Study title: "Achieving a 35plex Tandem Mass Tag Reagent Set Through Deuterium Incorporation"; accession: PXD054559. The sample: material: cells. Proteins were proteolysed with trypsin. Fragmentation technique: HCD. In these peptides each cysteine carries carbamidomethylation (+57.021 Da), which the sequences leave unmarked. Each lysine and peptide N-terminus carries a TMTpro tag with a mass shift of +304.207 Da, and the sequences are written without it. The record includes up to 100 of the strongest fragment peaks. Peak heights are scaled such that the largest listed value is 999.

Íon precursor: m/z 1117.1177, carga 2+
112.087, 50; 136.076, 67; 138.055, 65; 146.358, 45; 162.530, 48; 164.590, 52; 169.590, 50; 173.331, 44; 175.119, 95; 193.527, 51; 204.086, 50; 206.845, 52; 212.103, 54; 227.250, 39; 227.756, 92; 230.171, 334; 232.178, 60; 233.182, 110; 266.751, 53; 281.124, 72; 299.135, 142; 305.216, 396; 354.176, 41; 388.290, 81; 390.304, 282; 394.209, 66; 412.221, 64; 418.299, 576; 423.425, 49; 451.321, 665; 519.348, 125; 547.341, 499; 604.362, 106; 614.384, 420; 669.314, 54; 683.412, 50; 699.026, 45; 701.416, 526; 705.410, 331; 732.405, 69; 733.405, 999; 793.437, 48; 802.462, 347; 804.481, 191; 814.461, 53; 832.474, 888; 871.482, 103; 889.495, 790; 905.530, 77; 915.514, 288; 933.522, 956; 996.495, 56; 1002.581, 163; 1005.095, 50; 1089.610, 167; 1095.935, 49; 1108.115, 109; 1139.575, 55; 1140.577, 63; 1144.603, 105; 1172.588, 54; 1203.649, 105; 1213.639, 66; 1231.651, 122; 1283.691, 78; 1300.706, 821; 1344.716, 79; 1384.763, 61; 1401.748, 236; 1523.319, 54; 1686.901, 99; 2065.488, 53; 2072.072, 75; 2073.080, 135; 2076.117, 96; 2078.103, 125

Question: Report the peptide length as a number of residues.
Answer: It contains 15 residues.

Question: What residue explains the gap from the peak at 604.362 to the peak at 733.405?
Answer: A residue mass of 129.043, that of glutamate (E), matches the observed gap of 129.043.

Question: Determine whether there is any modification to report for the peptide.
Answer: No, none to report.

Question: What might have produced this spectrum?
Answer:
1) LEGEVTPNSLSTSYK - 0.99

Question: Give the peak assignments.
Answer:
733.405: b(4)
933.522: b(6)
832.474: b(5)
1300.706: y(9)
889.495: y(5)
451.321: y(1)
418.299: b(1)
701.416: y(3)
547.341: b(2)
614.384: y(2)
305.216: whole tag
802.462: y(4)
705.410: a(4)
915.514: b(6)-H2O
390.304: a(1)
1401.748: y(10)
804.481: a(5)
1089.610: y(7)
1002.581: y(6)
299.135: internal-PNS
519.348: a(2)
1231.651: b(9)
1108.115: precursor-H2O++
604.362: b(3)
1203.649: y(8)
871.482: y(5)-H2O
1686.901: y(13)
1283.691: y(9)-NH3
905.530: a(6)
281.124: internal-PNS-H2O
136.076: imm. Y
1213.639: b(9)-H2O
412.221: internal-VTPN
212.103: internal-PN
814.461: b(5)-H2O
683.412: y(3)-H2O